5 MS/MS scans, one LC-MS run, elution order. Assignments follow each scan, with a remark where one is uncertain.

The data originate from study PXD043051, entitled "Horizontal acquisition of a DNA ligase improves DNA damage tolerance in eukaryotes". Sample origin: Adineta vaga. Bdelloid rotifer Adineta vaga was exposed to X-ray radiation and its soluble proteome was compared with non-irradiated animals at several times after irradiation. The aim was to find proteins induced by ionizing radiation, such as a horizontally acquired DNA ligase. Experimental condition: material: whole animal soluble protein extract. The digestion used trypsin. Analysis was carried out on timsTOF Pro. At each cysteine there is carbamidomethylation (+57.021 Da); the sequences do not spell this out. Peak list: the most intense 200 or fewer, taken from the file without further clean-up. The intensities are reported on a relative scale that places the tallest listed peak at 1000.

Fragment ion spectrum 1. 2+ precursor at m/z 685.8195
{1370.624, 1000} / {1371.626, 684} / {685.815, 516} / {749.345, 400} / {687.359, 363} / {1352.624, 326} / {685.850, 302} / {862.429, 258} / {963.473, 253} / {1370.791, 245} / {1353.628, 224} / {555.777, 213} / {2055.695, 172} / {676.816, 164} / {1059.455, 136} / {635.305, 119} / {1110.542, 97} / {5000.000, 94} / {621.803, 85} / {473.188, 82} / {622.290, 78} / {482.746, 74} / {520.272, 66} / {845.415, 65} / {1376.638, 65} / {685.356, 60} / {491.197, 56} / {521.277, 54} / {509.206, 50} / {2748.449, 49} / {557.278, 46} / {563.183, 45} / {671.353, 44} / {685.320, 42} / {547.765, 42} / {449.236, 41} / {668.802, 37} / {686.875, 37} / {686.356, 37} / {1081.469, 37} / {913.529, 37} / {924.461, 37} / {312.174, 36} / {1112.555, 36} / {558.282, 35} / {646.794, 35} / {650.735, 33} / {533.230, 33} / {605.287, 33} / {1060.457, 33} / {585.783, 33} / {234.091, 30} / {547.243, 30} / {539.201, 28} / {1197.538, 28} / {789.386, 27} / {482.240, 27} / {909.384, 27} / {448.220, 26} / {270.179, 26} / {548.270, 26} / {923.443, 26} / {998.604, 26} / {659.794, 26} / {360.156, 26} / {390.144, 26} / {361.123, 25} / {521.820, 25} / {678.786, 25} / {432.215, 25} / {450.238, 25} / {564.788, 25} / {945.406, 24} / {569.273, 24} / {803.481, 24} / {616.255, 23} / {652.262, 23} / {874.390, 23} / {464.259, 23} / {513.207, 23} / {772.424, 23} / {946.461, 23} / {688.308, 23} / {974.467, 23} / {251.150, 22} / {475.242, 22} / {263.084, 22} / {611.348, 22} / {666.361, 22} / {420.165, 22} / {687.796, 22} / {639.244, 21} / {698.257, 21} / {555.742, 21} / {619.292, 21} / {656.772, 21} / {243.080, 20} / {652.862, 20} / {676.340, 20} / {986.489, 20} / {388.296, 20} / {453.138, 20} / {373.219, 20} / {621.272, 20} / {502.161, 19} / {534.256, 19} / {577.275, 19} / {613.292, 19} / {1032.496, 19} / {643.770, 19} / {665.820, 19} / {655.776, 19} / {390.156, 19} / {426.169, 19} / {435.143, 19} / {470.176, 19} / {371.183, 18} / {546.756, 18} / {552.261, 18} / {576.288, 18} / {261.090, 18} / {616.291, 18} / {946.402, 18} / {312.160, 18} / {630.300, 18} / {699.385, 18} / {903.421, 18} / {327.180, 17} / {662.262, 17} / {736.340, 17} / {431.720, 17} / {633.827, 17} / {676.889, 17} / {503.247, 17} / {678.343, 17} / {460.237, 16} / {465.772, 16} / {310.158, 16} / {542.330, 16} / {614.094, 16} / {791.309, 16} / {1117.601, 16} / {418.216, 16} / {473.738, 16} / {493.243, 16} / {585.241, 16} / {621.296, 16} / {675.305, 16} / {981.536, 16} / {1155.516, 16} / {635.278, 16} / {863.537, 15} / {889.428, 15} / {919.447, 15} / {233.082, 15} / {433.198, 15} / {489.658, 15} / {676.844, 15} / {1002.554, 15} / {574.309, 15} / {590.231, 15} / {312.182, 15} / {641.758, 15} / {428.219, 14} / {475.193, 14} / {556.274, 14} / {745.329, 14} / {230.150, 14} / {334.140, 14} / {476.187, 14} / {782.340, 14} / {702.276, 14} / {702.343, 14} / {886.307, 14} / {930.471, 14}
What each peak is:
243.08: b2-18
261.09: b2
312.17: y2
390.14: b3-18
431.72: y7^2
432.22: y3-17
449.24: y3
450.24: y3 iso1
482.24: y8^2
491.20: b4-18
503.25: y4-17
509.21: b4
520.27: y4
555.78: y9^2
556.27: y9^2 iso1
621.30: y10^2
622.29: b5
635.31: y5
676.82: parent-18^2
685.82: parent^2
736.34: b6
749.35: y6
862.43: y7
963.47: y8
1059.46: b9
1060.46: b9 iso1
1110.54: y9
1370.62: parent
1371.63: parent iso1
Likeliest peptide: EMFTINDAHHR
Estimated confidence: 99%
Mods: none; Share of listed intensity explained: 46%; Order taken from the database: H10-R11

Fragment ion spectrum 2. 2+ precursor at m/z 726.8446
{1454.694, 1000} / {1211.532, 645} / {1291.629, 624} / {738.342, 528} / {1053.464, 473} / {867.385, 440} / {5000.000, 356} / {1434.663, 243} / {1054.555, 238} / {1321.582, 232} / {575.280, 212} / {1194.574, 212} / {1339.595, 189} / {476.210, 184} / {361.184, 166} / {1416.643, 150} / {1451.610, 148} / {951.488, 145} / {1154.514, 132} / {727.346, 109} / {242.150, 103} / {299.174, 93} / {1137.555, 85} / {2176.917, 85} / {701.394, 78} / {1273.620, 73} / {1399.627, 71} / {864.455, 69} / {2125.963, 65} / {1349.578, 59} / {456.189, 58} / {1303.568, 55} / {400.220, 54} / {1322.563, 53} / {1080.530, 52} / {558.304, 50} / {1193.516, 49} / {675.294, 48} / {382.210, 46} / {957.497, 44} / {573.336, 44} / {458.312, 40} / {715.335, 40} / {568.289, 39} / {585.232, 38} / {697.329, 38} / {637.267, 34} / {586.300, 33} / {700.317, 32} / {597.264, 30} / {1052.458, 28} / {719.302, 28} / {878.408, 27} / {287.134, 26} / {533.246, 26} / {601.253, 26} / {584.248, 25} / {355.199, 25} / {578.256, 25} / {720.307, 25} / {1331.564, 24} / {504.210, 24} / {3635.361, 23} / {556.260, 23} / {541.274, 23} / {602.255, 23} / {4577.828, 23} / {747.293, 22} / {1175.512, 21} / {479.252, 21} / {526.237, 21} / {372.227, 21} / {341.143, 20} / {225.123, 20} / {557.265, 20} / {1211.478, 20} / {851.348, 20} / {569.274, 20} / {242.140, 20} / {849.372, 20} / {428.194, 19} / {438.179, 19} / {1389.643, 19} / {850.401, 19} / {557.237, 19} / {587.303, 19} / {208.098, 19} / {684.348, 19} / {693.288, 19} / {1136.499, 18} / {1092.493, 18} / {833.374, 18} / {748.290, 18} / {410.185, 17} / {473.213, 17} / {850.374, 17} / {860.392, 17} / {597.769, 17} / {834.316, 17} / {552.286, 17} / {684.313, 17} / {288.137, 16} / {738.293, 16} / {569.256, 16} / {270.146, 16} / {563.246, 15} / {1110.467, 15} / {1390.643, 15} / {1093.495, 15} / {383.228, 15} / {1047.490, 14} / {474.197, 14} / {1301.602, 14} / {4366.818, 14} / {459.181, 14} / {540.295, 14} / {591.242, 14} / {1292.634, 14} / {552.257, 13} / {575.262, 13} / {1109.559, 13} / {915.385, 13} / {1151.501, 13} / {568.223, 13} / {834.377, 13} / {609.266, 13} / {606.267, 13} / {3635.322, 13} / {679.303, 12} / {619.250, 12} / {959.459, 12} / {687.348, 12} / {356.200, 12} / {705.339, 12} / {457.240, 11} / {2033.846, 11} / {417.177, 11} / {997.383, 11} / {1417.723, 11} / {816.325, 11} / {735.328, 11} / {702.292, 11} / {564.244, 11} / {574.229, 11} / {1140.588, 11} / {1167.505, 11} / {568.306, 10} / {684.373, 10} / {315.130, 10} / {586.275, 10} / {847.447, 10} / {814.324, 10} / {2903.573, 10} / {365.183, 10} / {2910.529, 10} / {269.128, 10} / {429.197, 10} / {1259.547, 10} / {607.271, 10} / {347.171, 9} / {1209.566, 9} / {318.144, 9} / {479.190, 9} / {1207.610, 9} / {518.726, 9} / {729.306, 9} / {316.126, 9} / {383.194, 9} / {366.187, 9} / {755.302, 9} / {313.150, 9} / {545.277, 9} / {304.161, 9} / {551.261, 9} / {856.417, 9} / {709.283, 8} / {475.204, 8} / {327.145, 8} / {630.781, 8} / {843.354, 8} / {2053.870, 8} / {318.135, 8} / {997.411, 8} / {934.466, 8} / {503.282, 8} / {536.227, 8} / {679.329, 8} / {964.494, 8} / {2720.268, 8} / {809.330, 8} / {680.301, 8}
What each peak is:
225.12: b2-17
242.15: b2
287.13: y2-17
288.14: internal TW
299.17: b3
304.16: y2
361.18: y3
372.23: a4
382.21: b4-18
383.19: b4-17
400.22: b4
417.18: internal TWE
459.18: y4-17
473.21: internal QGTW
474.20: internal GTWE
475.20: internal GTWE iso1
476.21: y4
479.19: internal WEY
518.73: y8-17^2
558.30: a5
568.29: b5-18
569.27: b5-17
575.28: y5
586.30: b5
587.30: b5 iso1
597.26: y10-18^2
597.77: y10-18^2 iso1
606.27: y10^2
687.35: a6
697.33: b6-18
715.34: b6
738.34: y6
849.37: y7-18
850.37: y7-18 iso1
860.39: b7-18
867.39: y7
878.41: b7
959.46: b8-18
1053.46: y8
1092.49: b9
1093.50: b9 iso1
1136.50: y9-18
1154.51: y9
1193.52: y10-18
1211.53: y10
1321.58: y11-18
1322.56: y11-17
1339.60: y11
Likeliest peptide: LQGTWEYVDGER
Estimated confidence: 99%
Mods: none; Share of listed intensity explained: 42%; Order taken from the database: E11-R12

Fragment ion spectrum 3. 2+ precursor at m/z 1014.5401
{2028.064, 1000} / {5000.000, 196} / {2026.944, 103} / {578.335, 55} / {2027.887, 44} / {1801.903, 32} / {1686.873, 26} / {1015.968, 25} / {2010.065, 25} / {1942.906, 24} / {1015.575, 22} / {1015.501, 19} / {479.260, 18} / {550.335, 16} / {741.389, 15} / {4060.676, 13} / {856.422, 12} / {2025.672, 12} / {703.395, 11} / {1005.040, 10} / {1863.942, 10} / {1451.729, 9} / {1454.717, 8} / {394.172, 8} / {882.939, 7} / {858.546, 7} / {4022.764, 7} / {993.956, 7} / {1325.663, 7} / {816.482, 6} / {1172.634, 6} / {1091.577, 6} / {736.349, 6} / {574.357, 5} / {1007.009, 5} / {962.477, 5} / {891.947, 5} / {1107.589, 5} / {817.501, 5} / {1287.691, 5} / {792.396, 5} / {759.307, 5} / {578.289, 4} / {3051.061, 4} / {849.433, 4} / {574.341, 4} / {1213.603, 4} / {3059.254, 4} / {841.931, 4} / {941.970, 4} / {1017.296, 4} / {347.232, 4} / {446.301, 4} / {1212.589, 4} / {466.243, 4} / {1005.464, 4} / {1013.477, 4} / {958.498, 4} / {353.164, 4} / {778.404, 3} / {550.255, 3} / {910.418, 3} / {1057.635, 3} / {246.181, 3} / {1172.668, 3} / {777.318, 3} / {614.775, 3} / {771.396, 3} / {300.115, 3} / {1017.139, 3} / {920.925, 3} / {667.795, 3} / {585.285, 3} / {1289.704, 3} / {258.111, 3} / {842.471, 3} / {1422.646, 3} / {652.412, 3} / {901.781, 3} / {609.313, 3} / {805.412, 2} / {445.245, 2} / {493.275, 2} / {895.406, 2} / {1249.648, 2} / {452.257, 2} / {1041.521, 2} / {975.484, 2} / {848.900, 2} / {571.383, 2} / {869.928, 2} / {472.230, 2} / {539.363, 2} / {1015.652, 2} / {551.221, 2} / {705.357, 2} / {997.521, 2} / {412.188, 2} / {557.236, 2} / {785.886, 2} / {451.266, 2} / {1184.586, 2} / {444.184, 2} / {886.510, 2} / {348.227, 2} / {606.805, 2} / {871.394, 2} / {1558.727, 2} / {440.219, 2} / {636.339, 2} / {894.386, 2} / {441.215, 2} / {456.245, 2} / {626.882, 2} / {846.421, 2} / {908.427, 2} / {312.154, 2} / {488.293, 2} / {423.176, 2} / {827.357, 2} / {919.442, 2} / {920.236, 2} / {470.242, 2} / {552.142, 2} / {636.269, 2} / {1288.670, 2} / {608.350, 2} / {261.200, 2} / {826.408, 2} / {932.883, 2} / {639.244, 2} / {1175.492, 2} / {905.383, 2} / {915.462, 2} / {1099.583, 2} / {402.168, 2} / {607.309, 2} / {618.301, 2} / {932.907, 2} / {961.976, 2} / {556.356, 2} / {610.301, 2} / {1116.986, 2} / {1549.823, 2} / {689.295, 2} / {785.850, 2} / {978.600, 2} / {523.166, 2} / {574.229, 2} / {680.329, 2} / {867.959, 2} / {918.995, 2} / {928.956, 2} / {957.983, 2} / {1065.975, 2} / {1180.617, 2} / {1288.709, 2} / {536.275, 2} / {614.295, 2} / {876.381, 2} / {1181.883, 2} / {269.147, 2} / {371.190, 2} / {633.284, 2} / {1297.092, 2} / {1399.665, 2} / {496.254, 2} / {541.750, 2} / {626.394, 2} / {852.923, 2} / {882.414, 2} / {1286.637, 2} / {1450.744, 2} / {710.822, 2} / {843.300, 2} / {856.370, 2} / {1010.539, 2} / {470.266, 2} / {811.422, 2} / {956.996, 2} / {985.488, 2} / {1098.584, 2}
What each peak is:
246.18: y2
347.23: y3
446.30: y4
451.27: a4
479.26: b4
541.75: b9-17^2
550.26: b9^2
550.34: a5
556.36: y5-18
574.36: y5
578.34: b5
606.81: b10^2
607.31: b10^2 iso1
703.40: y6
741.39: b6
816.48: y7
856.42: b7
882.94: b15-18^2
891.95: b15^2
957.98: y16^2
1057.64: y9
1172.67: y10
1212.59: b10
1213.60: b10 iso1
1287.69: y11
1325.66: b11
1450.74: y12
1454.72: b12
1549.82: y13
1686.87: y14
1801.90: y15
1863.94: b16-18
2028.06: parent
Likeliest peptide: LIDHVYDDQLLEQVTVK
Estimated confidence: 90%
Mods: none; Share of listed intensity explained: 60%; Order taken from the database: V16-K17

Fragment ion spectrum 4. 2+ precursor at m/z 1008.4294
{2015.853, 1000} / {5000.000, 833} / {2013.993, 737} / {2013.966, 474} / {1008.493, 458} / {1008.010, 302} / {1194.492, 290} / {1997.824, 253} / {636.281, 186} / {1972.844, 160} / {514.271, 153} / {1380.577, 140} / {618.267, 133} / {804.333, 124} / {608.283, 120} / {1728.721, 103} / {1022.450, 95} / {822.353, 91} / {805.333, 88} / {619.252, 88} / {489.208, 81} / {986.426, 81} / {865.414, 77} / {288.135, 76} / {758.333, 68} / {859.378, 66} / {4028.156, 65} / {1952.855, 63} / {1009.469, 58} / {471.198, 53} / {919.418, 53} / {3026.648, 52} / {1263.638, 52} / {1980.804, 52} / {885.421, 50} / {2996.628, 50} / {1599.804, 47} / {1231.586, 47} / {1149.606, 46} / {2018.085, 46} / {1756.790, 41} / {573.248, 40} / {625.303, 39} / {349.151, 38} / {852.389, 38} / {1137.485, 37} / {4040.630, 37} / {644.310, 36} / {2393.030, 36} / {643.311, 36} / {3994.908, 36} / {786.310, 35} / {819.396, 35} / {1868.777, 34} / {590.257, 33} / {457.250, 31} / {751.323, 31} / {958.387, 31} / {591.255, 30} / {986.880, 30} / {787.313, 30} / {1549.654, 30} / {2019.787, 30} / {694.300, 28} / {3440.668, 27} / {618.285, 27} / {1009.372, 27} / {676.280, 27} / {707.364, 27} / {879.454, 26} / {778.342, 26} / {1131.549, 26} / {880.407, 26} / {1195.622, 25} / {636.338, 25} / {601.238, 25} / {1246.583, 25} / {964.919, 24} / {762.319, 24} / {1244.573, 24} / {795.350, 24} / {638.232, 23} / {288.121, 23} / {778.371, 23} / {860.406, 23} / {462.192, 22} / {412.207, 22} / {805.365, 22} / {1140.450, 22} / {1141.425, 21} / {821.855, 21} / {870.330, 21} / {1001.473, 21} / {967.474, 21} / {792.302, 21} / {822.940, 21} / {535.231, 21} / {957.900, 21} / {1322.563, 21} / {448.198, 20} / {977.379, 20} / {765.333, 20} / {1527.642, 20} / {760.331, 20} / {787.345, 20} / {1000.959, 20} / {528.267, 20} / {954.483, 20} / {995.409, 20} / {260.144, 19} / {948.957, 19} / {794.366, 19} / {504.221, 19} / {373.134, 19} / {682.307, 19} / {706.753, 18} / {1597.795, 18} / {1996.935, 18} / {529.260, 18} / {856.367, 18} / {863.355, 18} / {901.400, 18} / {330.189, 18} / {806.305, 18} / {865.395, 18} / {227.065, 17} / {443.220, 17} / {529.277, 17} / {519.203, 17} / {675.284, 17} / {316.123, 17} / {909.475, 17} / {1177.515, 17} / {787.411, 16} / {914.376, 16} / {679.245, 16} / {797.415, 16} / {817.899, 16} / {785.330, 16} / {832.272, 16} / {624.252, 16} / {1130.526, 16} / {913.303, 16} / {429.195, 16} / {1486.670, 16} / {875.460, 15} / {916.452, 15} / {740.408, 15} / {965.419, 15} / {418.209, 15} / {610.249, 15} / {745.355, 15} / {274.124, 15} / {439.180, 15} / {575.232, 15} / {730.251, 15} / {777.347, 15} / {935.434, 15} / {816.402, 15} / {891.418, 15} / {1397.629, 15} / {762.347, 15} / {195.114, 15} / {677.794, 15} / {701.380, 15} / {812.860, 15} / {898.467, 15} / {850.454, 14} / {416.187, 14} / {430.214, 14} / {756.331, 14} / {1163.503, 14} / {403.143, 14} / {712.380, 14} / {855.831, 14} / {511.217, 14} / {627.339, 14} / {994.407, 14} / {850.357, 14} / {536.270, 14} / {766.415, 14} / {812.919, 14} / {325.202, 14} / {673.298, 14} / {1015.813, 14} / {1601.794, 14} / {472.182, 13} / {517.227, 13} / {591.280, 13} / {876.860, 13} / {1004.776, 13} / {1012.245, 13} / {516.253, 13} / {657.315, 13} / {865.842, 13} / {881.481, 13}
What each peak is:
260.14: a2
288.14: b2
349.15: internal SNF
448.20: internal NFW
457.25: y3
471.20: b4-18
472.18: b4-17
489.21: b4
514.27: y4
535.23: internal WSNF
608.28: a5
618.27: b5-18
619.25: b5-17
625.30: y5-18
636.28: b5
643.31: y5
758.33: y6
794.37: a6
804.33: b6-18
805.33: b6-18 iso1
822.35: b6
856.37: y14-17^2
859.38: y7
957.90: y15^2
977.38: b8-17
994.41: b8
1022.45: y8
1137.49: y9
1140.45: b9-17
1194.49: y10
1380.58: y11
1527.64: y12
1728.72: y14
2015.85: parent
Likeliest peptide: TWSNFWGDYTDEGFYK
Estimated confidence: 99%
Mods: none; Share of listed intensity explained: 33%; Order taken from the database: S3-N4, F14-K16
Further peaks fit a co-eluting peptide: ELDAVELDPLPENICMR (2+), giving b5 528.27, b8 885.42, y7 919.42, y10 1244.57

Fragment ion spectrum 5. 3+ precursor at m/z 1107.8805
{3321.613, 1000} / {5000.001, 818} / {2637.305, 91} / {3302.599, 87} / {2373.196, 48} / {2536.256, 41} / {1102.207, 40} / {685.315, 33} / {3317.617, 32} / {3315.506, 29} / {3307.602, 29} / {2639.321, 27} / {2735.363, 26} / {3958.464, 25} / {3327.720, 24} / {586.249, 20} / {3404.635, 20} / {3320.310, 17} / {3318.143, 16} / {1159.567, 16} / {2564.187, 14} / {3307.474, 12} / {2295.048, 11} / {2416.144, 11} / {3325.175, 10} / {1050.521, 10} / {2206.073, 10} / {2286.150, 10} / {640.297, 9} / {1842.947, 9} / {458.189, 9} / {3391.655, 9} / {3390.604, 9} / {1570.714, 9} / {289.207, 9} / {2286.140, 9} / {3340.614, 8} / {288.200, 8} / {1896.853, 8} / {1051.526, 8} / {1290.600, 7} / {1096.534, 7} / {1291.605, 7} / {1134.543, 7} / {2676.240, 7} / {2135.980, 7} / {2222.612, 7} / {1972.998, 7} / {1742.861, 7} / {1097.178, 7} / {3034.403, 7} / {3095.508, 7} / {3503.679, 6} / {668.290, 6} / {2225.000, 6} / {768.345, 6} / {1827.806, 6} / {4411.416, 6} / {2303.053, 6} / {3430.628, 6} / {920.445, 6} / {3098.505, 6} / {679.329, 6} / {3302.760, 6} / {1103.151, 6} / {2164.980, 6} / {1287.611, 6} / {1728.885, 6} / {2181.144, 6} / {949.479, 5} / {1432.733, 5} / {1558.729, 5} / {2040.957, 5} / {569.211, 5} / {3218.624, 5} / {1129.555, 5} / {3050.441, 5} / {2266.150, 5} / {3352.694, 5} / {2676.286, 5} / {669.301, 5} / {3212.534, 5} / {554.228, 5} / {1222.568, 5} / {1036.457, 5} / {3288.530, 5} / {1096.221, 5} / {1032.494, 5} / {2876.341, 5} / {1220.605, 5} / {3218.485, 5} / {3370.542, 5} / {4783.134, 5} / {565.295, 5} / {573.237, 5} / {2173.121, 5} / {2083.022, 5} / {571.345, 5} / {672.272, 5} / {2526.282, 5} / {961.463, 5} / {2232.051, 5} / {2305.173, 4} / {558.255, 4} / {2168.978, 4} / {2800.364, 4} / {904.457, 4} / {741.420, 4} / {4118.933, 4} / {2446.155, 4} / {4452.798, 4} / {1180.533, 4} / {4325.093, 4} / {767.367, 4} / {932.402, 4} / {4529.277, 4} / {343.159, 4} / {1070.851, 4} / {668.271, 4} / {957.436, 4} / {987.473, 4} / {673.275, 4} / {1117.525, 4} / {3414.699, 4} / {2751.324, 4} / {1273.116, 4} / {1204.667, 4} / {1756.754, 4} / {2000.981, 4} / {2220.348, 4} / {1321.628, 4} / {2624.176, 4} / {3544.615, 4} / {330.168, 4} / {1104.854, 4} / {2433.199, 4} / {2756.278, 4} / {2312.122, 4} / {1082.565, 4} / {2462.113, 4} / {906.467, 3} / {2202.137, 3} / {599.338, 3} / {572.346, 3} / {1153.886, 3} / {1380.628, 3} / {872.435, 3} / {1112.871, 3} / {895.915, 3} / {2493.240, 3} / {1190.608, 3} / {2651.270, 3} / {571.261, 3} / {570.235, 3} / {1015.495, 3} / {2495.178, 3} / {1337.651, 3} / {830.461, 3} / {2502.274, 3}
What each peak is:
288.20: y2
343.16: b3
458.19: b4
558.26: a5
586.25: b5
668.29: b6-17
685.32: b6
768.35: b7-18
932.40: b8-17
1036.46: b9
1102.21: parent-17^3
1159.57: y9
1287.61: y10
1432.73: y24^2
1728.89: y14
1973.00: y16
2286.15: y19
2373.20: y20
2536.26: y21
2637.31: y22
3034.40: b26
3321.61: parent
Likeliest peptide: LNDDQVTYSALEMLNTLLQPMHLDYDLR
Estimated confidence: 60%